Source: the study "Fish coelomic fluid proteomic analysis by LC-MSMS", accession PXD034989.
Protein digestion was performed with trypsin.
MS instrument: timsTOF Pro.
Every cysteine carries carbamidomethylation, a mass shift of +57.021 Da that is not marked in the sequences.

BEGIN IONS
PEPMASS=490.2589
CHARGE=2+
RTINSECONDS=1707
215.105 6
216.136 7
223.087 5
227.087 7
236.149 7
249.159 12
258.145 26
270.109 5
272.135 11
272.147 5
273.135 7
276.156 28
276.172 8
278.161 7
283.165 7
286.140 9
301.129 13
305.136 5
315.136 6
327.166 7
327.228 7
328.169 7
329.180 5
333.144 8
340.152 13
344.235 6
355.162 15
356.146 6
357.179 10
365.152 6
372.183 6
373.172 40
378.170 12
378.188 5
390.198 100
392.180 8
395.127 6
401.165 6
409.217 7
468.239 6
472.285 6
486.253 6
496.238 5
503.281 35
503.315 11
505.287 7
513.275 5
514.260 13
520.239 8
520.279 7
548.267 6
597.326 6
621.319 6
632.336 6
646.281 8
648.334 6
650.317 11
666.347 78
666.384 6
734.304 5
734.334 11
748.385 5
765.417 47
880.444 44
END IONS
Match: VDVYINEK, 99%
Formula: C44H70N10O15
Theoretical neutral mass: 978.5022 Da
Intensity explained: 54%
Backbone bonds with an ion: 6 of 7
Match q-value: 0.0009
Neutral mass: 978.503 Da
Order taken from the database: E7-K8
Fragment annotation: b2 (215.105), y2-H2O (258.145), y2 (276.156), internal INE (357.179), y3-NH3 (373.172), y3 (390.198), y4-NH3 (486.253), y4 (503.281), internal YINE (520.239), y5-H2O (648.334), y5 (666.347), y6-NH3 (748.385), y6 (765.417), y7 (880.444)